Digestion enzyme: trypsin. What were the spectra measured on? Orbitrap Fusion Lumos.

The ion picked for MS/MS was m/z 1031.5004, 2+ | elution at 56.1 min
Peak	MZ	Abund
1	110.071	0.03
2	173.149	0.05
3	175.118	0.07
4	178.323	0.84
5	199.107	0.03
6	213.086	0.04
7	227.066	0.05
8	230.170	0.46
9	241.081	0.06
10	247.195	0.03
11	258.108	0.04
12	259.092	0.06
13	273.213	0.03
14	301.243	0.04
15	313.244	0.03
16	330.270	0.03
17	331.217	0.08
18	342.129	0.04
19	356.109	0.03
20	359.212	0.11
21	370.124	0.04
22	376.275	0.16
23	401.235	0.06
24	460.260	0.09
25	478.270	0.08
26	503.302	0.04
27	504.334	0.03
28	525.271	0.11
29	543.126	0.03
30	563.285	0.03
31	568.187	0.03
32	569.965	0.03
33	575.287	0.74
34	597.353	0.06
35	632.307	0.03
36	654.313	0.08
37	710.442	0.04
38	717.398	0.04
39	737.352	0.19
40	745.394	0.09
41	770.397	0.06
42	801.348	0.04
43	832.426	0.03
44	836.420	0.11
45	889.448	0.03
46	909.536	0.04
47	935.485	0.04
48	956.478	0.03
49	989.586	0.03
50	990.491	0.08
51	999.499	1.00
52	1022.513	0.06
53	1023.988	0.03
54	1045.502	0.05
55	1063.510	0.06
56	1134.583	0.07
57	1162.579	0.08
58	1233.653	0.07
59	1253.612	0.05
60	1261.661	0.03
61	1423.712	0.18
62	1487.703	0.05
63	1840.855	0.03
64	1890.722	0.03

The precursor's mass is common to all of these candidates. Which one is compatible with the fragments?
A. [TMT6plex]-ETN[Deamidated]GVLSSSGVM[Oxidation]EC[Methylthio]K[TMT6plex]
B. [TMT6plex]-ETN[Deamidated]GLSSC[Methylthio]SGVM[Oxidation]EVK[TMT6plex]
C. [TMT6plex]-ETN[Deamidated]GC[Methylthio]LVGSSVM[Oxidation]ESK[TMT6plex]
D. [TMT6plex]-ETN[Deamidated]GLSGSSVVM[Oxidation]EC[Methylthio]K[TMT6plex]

D, peptide [TMT6plex]-ETN[Deamidated]GLSGSSVVM[Oxidation]EC[Methylthio]K[TMT6plex]. Matched fragment ions of the b and y series: 11 for A, 8 for B, 6 for C and 14 for D.

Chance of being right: 0.99
Marked peaks: tag ion 230.170, a1 331.217, b1 359.212, y1 376.275, b2 460.260, y2 525.271, b3 575.287, b4 632.307, y3 654.313, a5 717.398, y4-CH4SO 737.352, b5 745.394, y4 801.348, b6 832.426, y5-CH4SO 836.420, b7 889.448, y6-CH4SO 935.485, precursor-CH4SO++ 999.499, y7-CH4SO 1022.513, b9-H2O 1045.502, b9 1063.510, a10 1134.583, b10 1162.579, y10-CH4SO 1253.612, y12-CH4SO 1423.712, y12 1487.703